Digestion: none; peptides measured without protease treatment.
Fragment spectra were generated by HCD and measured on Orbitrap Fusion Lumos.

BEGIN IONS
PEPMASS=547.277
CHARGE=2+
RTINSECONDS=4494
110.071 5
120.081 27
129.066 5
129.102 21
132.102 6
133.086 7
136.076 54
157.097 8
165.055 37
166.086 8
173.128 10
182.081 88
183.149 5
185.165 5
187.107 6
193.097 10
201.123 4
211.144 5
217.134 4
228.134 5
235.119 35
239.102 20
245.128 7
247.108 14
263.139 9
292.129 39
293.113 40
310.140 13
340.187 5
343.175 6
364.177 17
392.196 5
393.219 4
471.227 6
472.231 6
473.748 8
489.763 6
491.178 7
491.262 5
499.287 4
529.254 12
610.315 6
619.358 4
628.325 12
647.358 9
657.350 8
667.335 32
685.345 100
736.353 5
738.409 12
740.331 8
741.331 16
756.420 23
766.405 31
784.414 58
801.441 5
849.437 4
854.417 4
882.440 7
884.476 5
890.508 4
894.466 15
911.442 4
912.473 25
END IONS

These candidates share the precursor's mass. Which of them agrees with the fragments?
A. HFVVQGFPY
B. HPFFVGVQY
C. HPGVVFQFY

B
For the b and y ions, the match counts are 2 for A, 9 for B and 3 for C.

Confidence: near certain
Fragment annotation: imm H at 110.071, imm F at 120.081, internal VG-CO at 129.102, imm Y at 136.076, internal VG at 157.097, y1 at 182.081, internal PF-CO at 217.134, internal VQ at 228.134, b2 at 235.119, internal PF at 245.128, y2-H2O at 292.129, y2-NH3 at 293.113, y2 at 310.140, b6++ at 343.175, b3-H2O at 364.177, internal PFF at 392.196, internal PFFV at 491.262, b4 at 529.254, b5-H2O at 610.315, b5 at 628.325, internal PFFVGV at 647.358, a6 at 657.350, b6-H2O at 667.335, b6 at 685.345, a7 at 756.420, b7-H2O at 766.405, b7 at 784.414, a8 at 884.476, b8-H2O at 894.466, b8 at 912.473